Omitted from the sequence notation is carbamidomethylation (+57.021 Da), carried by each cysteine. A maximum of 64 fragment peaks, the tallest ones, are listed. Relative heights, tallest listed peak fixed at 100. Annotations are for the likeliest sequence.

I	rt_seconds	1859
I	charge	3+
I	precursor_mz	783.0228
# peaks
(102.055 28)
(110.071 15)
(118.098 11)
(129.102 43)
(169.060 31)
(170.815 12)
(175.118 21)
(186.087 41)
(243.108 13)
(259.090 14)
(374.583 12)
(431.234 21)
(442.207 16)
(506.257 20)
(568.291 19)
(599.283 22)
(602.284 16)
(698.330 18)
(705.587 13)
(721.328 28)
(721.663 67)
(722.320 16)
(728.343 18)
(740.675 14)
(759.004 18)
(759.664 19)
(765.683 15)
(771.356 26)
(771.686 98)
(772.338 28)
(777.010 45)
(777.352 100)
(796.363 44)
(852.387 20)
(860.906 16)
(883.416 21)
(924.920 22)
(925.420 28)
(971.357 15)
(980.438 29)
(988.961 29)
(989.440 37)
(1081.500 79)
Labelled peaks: 175.118: y1 | 431.234: y4 | 568.291: y5 | 883.416: y7 | 442.207: y7^2 | 506.257: y8^2 | 599.283: y10^2 | 796.363: y13^2 | 924.920: y15^2 | 988.961: y16^2 | 1081.500: y18^2 | 721.328: y18^3 | 186.087: b2 | 243.108: b3 | 980.438: y16-NH3^2 | 169.060: b2-NH3 | 777.010: precursor-H2O^3 | 777.352: precursor-NH3^3 | 102.055: immonium E | 110.071: immonium H | 721.663: y18^3 isotope | 925.420: y15^2 isotope
Call: GQGQQEQHEQGEKWEHGAQR
Certainty: confident
Modifications: none
Share of listed intensity explained: 61%
Bond coverage: 11 of 19
Precursor neutral mass: 2346.047 Da

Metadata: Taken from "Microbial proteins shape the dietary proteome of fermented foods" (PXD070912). The digestion used trypsin. Instrument used: Orbitrap Exploris 480. Fragmentation used: HCD.